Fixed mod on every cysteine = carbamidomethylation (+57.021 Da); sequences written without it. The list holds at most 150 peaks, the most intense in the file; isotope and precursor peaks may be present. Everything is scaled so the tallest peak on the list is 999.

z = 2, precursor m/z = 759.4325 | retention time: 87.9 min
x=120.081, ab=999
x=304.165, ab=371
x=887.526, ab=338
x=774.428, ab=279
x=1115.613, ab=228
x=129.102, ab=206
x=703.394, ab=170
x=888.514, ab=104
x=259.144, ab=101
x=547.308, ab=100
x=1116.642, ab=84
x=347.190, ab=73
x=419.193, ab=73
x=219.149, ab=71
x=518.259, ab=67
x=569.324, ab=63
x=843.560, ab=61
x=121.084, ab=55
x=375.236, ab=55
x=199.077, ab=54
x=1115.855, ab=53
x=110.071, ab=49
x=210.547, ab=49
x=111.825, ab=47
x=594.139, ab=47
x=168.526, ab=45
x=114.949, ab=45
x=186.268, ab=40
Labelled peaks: 347.190 [y_3 +AEK], 547.308 [y_5 +TV], 703.394 [y_7 +GV], 774.428 [y_8 +A], 887.526 [y_9 +I], 1115.613 [y_11 +DI], 304.165 [b_3 +VGF], 518.259 [b_5 +VD], 129.102 [a_2], 419.193 [int GFVD], 120.081 [imm. F], 121.084 [imm. F isotope]
Candidate: VGFVDIIAGVTVAEK
Probability: 99%
Modifications: none | Elemental formula: C70H116N16O21 | Calculated monoisotopic mass: 1516.8501 Da | Precursor mass error: +0.2 ppm | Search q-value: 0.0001 | Residues the ladder does not order: V1-F3, G9-V10, T11-V12, A13-K15

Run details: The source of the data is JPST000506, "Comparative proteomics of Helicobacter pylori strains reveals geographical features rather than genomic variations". Sample conditions: organism: Helicobacter pylori. Enzymatic digestion was performed using trypsin.